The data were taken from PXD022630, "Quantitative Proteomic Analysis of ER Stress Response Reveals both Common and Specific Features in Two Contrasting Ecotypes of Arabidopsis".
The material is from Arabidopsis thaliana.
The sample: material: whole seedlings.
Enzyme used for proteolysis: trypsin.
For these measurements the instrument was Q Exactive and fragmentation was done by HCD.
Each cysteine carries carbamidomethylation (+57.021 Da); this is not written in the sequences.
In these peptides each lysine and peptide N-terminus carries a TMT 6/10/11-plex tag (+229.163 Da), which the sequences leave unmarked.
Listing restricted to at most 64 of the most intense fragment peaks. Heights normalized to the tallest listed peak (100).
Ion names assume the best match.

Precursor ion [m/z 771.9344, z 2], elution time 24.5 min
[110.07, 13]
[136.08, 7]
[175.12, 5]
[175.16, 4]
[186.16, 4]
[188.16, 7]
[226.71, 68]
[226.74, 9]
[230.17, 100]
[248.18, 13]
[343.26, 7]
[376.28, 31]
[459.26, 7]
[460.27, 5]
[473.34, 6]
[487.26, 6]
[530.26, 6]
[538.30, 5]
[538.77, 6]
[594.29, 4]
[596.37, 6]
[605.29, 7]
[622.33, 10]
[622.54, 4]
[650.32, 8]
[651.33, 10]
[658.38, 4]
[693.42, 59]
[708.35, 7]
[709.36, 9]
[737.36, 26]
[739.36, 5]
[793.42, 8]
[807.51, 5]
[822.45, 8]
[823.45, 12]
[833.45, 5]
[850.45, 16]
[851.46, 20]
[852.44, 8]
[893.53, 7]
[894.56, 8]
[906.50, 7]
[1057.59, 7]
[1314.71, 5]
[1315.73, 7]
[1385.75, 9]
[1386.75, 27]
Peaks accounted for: 376.28: y1; 596.37: y3; 693.42: y4; 893.53: y6; 487.26: b2; 650.32: b3; 737.36: b4; 850.45: b5; 459.26: a2; 622.33: a3; 709.36: a4; 822.45: a5; 136.08: Imm-Y; 230.17: tag ion
Peptide call: PCYSLPGYK
Certainty: 0.99
Chemical formula: C66[13C]8H113N13[15N]2O18S; Calculated monoisotopic mass: 1541.8318 Da; Precursor mass error: +14.6 ppm; Observed mass: 1541.854 Da